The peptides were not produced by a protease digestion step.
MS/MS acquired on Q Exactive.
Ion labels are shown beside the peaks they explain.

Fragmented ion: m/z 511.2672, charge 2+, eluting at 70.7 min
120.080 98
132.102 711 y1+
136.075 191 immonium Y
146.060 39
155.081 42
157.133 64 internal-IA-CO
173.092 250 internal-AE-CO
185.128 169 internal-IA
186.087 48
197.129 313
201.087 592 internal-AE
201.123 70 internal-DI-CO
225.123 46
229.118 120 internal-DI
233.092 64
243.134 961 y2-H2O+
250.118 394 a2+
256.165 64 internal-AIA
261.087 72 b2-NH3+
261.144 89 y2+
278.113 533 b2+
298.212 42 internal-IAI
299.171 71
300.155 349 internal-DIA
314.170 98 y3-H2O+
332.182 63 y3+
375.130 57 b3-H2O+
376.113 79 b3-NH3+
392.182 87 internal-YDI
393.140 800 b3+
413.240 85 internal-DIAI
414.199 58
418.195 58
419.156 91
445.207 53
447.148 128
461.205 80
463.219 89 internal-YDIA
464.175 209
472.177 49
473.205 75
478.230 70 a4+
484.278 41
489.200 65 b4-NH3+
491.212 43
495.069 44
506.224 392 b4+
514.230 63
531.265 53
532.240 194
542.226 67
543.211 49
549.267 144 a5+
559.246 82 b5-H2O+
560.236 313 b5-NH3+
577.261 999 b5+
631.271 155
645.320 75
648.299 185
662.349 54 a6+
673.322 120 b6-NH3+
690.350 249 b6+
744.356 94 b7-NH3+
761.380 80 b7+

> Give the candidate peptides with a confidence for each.
1) NYDIAIAEL	99%

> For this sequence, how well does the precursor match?
Calculated m/z 511.2637 implies an error of +6.9 ppm.

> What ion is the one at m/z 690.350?
The identity of the m/z 690.350 peak is b6+: the first 6 residues (NYDIAI), charge 1+.

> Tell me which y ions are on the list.
y1, y2 and y3.